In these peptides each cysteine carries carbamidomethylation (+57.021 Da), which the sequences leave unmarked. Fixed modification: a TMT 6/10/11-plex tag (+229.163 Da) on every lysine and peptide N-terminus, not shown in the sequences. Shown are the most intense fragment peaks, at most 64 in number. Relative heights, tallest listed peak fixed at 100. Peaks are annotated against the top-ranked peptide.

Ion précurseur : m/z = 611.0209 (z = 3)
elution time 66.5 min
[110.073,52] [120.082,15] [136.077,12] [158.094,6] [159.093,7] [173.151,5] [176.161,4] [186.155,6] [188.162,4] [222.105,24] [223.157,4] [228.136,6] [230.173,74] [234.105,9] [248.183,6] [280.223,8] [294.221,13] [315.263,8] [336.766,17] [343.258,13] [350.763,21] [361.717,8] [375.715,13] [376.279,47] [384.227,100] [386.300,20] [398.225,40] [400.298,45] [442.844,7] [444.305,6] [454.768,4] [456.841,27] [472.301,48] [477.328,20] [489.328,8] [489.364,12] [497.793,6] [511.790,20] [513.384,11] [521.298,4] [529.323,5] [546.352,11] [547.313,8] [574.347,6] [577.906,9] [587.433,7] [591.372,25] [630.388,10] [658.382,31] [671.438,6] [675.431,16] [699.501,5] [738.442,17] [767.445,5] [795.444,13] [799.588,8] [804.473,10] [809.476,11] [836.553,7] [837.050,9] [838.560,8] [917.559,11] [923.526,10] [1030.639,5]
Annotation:
ion	m/z
y1	376.279
y2	477.328
y3	591.372
y4	738.442
y5	809.476
y6	923.526
b1	343.258
b2	472.301
b3	658.382
b4	795.444
b4++	398.225
b5++	454.768
b6++	511.790
b7++	547.313
y3-NH3	574.347
a1	315.263
a2	444.305
a3	630.388
a4	767.445
internal-LN	228.136
Imm-H	110.073
Imm-F	120.082
Imm-W	159.093
cleaved tag	230.173
Match: IEWHLNAFNTK
Certainty: firm, 99%
Alternatives: none
Modified residues: only the fixed ones
Calculated monoisotopic mass: 1830.0194 Da
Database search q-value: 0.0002
From protein: Collagen alpha-1(XIV) chain (Col14a1, Q80X19)
Order taken from the database: none
Another precursor seems to contribute: KLVILEGELK [z=3] - y2 489.364, y4 675.431, b3 799.588, y5 804.473, y6 917.559, y7 1030.639

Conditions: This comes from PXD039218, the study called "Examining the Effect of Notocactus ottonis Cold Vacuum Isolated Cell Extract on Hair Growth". Conditions of this sample: organism: Mus musculus; material: skin; treatment: vehicle (propylene glycol, ethanol, water); time: 1 week; fraction: 4. Proteolysis was carried out with trypsin. Setup: Q Exactive, HCD.